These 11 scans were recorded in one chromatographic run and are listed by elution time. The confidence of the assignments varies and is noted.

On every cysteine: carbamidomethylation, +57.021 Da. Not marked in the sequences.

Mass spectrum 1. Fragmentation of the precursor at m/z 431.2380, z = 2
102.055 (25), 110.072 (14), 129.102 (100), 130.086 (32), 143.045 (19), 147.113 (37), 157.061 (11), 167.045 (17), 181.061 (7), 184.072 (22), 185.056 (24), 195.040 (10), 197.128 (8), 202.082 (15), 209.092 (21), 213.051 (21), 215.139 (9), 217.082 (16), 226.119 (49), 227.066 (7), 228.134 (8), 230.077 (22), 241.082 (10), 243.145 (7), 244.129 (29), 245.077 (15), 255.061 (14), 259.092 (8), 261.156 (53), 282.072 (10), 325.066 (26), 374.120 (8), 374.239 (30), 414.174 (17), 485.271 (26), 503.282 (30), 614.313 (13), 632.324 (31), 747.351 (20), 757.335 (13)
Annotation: y1 +K at 147.113; y2 +N at 261.156; y3 +L at 374.239; y4 +E at 503.282; y5 +E at 632.324; y1-H2O at 129.102; y1-NH3 at 130.086; y2-H2O at 243.145; y2-NH3 at 244.129; y4-H2O at 485.271; y5-H2O at 614.313; immonium E at 102.055
Match: KTEELNK
Confidence: 95%
Next best: nothing close
Precursor neutral mass: 860.461 Da

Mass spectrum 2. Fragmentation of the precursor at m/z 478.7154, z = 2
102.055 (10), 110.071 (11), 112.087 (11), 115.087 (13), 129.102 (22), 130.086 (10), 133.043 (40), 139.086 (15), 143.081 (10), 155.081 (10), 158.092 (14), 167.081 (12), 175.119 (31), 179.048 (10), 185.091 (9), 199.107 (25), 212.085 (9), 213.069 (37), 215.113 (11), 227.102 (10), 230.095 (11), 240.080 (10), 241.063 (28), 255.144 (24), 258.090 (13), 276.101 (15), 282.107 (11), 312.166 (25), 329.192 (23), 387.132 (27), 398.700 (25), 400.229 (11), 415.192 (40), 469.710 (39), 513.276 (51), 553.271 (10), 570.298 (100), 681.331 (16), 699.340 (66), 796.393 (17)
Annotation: none
Match: no reliable match
Precursor neutral mass: 955.416 Da

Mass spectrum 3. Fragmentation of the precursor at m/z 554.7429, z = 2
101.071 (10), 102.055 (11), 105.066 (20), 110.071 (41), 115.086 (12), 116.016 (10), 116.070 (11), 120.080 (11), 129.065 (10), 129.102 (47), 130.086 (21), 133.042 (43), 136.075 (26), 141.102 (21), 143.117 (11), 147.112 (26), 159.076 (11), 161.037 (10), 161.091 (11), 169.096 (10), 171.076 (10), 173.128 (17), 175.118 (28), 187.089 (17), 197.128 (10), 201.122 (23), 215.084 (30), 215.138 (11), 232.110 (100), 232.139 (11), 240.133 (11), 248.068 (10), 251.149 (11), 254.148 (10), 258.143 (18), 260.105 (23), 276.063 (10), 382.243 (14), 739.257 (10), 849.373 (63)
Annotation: none
Match: not identified
Precursor neutral mass: 1107.471 Da

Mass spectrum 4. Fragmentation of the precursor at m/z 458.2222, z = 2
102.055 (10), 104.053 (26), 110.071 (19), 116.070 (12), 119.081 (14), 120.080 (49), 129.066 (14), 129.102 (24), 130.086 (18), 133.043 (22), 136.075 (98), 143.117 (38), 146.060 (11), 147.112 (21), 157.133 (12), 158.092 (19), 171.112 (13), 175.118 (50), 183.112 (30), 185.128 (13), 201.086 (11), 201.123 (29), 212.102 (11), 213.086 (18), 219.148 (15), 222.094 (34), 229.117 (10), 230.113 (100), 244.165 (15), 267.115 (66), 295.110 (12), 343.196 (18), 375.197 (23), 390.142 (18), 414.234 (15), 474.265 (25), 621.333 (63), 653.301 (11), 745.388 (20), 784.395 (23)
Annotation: y1 +R at 175.118; y4 +EGL at 474.265; y5 +F at 621.333; b2 +M(ox)F at 295.110; y1-NH3 at 158.092; a2 at 267.115; immonium E at 102.055; immonium M at 104.053; immonium F at 120.080
Match: M(ox)FFEGLR
Confidence: 45%
Next best: anything else (confidence 55%)
Precursor neutral mass: 914.430 Da

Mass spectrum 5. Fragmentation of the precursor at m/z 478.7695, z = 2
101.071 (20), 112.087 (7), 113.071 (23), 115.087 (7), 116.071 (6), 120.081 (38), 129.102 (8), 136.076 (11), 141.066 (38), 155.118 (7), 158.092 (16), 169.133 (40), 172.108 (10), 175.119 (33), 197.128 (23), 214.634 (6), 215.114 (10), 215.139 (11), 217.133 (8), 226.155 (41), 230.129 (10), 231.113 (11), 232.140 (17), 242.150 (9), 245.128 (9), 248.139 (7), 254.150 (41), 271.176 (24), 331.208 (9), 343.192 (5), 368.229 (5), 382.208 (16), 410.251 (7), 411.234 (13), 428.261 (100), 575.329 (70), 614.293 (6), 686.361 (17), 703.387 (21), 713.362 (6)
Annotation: y4 at 575.329; y5 +Q at 703.387; b3 +VGP at 254.150; b4 +Q at 382.208; y5-NH3 at 686.361; a2 at 129.102; a3 at 226.155; immonium Q at 101.071
Match: VGPQWKNK
Confidence: 70%
Next best: anything else (confidence 30%)
Precursor neutral mass: 955.524 Da

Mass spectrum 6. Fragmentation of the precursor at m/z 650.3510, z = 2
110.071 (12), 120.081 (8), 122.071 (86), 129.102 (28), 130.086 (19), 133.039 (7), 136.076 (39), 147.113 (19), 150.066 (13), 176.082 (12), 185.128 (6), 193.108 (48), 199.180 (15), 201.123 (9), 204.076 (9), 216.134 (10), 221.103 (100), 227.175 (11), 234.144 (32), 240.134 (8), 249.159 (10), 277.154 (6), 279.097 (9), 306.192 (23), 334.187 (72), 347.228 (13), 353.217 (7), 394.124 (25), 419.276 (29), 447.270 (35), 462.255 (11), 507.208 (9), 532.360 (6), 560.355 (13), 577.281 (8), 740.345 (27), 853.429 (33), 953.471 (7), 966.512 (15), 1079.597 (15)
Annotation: y1 +K at 147.113; y2 +S at 234.144; y3 +L at 347.228; y4 +D at 462.255; b2 +AI at 185.128; b4 +PA at 353.217; b9 at 953.471; y1-H2O at 129.102; y1-NH3 at 130.086; y2-H2O at 216.134
Match: AIPAQNSRDLSK
Confidence: 80%
Next best: anything else (confidence 20%)
Precursor neutral mass: 1298.687 Da

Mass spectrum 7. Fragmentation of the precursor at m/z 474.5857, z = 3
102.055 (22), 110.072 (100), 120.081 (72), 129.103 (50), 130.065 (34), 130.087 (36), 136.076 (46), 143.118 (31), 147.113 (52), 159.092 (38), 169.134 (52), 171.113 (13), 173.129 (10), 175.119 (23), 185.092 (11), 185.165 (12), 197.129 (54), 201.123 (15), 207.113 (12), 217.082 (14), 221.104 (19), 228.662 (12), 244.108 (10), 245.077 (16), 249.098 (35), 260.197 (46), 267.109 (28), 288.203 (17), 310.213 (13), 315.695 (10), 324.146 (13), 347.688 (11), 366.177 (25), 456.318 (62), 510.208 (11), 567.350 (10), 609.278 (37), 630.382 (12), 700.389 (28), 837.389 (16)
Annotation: y1 +K at 147.113; y2 +L at 260.197; y4 +PV at 456.318; y4^2 at 228.662; y6 +DE at 700.389; b3 +VEH at 366.177; b5 +WG at 609.278; b7 +LD at 837.389; y1-H2O at 129.103; y1-NH3 at 130.087; y5-H2O at 567.350; a2 at 201.123; internal-GL-CO at 143.118; internal-PV-CO at 169.134; internal-GL at 171.113; internal-PV at 197.129; internal-DE-CO at 217.082; internal-WG at 244.108; internal-DE at 245.077; internal-EH-H2O at 249.098; internal-EH at 267.109; internal-PVL at 310.213; internal-HW at 324.146; internal-EHWG at 510.208; immonium E at 102.055; immonium H at 110.072; immonium W at 159.092
Match: VEHWGLDEPVLK
Confidence: 99%
Next best: nothing close
Precursor neutral mass: 1420.735 Da

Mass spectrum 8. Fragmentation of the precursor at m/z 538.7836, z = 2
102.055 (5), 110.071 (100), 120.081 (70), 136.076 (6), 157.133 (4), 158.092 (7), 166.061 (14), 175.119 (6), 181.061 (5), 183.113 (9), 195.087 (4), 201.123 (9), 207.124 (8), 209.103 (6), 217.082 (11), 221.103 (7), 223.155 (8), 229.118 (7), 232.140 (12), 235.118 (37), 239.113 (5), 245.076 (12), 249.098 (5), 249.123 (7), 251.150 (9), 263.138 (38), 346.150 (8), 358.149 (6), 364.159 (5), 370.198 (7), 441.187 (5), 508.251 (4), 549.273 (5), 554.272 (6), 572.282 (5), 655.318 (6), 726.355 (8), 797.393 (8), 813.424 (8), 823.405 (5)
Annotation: none
Match: unknown
Precursor neutral mass: 1075.553 Da

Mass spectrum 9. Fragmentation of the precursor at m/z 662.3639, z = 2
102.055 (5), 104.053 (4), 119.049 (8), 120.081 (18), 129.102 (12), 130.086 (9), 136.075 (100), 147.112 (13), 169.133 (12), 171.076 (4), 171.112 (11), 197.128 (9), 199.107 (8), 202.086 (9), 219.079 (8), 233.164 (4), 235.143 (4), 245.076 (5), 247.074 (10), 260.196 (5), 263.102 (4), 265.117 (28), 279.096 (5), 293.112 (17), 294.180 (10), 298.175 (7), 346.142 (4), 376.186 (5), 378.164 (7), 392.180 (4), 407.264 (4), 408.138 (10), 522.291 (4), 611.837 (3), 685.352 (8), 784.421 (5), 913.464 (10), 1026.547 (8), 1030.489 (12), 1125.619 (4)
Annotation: y1 +K at 147.112; y2 +I at 260.196; y7 at 913.464; y8 +L at 1026.547; y9 +V at 1125.619; y10^2 +P at 611.837; b2 +TP at 199.107; b3 +V at 298.175; y1-H2O at 129.102; y1-NH3 at 130.086; a2 at 171.112; internal-PV-CO at 169.133; internal-PV at 197.128; internal-FD at 263.102; internal-YE-CO at 265.117; internal-YE at 293.112; internal-LFD at 376.186; internal-DVY at 378.164; internal-VYE at 392.180; immonium E at 102.055; immonium F at 120.081; immonium Y at 136.075
Match: TPVLFDVYEIK
Confidence: 99%
Next best: nothing close
Precursor neutral mass: 1322.713 Da

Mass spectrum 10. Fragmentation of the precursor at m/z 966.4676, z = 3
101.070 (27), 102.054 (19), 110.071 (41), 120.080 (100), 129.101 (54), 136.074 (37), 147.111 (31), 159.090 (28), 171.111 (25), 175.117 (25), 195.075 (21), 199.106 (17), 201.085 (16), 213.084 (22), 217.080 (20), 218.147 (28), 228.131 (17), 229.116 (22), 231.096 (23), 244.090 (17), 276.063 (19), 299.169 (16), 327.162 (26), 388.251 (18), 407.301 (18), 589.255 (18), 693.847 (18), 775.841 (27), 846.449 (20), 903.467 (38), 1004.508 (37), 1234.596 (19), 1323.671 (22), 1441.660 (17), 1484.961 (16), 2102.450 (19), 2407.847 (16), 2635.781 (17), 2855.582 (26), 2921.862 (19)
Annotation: y1 +K at 147.111; y2 +A at 218.147; y4 +AV at 388.251; y8 at 846.449; y9 +G at 903.467; y10 +T at 1004.508; y12 +TE at 1234.596; b5 at 589.255; y1-H2O at 129.101; y14-H2O^2 at 693.847; internal-IQG at 299.169; internal-PTQ at 327.162; immonium Q at 101.070; immonium E at 102.054; immonium F at 120.080
Match: FDPTQFQDCIIQGLTETGTDLEAVAK
Confidence: 90%
Next best: nothing close
Precursor neutral mass: 2896.381 Da

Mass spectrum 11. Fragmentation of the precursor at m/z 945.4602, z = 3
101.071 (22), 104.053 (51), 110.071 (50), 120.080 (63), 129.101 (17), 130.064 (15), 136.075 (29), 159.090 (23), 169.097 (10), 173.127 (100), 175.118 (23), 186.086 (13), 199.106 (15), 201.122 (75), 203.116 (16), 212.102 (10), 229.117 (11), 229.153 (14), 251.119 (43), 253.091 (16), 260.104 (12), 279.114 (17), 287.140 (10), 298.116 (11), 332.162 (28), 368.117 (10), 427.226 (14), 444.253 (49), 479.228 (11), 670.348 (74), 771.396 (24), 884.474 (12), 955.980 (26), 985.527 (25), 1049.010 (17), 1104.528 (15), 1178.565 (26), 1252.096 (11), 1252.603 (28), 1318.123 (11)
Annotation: y1 +R at 175.118; y4 +PAT at 444.253; y6 +PE at 670.348; y7 +T at 771.396; y8 +L at 884.474; y9 +T at 985.527; y17^2 at 955.980; y18^2 +W at 1049.010; y20^2 +MQ at 1178.565; y21^2 +F at 1252.096; b3 +ALM(ox) at 332.162; b4 +F at 479.228; y4-NH3 at 427.226; y19-NH3^2 at 1104.528; internal-PA at 169.097; internal-GQ at 186.086; internal-TP at 199.106; internal-LD-CO at 201.122; internal-LD at 229.117; internal-FM-CO at 251.119; internal-DH at 253.091; internal-MQ at 260.104; internal-FM at 279.114; internal-DHD at 368.117; immonium Q at 101.071; immonium M at 104.053; immonium H at 110.071; immonium F at 120.080; immonium W at 159.090; y21^2 13C at 1252.603
Match: ALM(ox)FMQWGQFLDHDITLTPEPATR
Confidence: 90%
Next best: nothing close
Precursor neutral mass: 2833.359 Da

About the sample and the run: The digesting enzyme was trypsin. For these measurements the instrument was Q Exactive and fragmentation was done by HCD.